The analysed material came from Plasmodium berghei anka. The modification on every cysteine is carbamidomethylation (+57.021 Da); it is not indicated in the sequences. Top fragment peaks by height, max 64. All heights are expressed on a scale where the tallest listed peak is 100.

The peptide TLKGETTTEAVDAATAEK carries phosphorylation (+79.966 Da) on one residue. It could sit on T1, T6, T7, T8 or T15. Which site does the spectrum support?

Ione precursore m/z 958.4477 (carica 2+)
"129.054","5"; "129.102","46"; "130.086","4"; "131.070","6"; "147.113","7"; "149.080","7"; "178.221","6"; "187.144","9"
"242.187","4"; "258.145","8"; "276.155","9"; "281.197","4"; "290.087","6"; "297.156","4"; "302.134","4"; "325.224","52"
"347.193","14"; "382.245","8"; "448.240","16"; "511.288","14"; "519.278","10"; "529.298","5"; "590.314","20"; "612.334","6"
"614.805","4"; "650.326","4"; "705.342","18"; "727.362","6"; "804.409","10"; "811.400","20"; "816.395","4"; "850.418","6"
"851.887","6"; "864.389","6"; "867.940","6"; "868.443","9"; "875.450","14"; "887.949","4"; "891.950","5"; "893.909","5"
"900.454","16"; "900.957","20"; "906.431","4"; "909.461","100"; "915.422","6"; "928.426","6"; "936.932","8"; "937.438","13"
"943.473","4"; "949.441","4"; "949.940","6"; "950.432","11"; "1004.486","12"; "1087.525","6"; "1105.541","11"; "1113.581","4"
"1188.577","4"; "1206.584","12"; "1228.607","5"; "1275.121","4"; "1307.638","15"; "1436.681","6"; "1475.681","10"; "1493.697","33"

T(ph)LKGETTTEAVDAATAEK, modified at T1. y16++ at 811.400, y13+ at 1307.638 and y15+ at 1493.697 can be matched with the modification on T1, but not with it on T6. Compatible with y16++ at 811.400, y13+ at 1307.638 and y15+ at 1493.697: T1. Not compatible: T7. There is a fit between y16++ at 811.400, y13+ at 1307.638 and y15+ at 1493.697 and T1, and none between y16++ at 811.400, y13+ at 1307.638 and y15+ at 1493.697 and T8.

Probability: 99%
Labelled peaks: y1-H2O+ = 129.102 | y1-NH3+ = 130.086 | y1+ = 147.113 | internal-LK = 242.187 | y2-H2O+ = 258.145 | y2+ = 276.155 | internal-TEA = 302.134 | b3-H3PO4+ = 325.224 | y3+ = 347.193 | b4-H3PO4+ = 382.245 | y4+ = 448.240 | b5-H3PO4+ = 511.288 | y5+ = 519.278 | y6+ = 590.314 | b6-H3PO4+ = 612.334 | b12-H3PO4++ = 614.805 | b13-H3PO4++ = 650.326 | y7+ = 705.342 | y8+ = 804.409 | y16++ = 811.400 | y17++ = 867.940 | y17++ isotope = 868.443 | y9+ = 875.450 | prec-H3PO4++ = 909.461 | b9-H3PO4+ = 943.473 | prec-H2O++ = 949.441 | prec-NH3++ = 949.940 | prec-NH3++ isotope = 950.432 | y10+ = 1004.486 | y11-H2O+ = 1087.525 | y11+ = 1105.541 | b11-H3PO4+ = 1113.581 | y12-H2O+ = 1188.577 | y12+ = 1206.584 | b12-H3PO4+ = 1228.607 | y13+ = 1307.638 | y14+ = 1436.681 | y15-H2O+ = 1475.681 | y15+ = 1493.697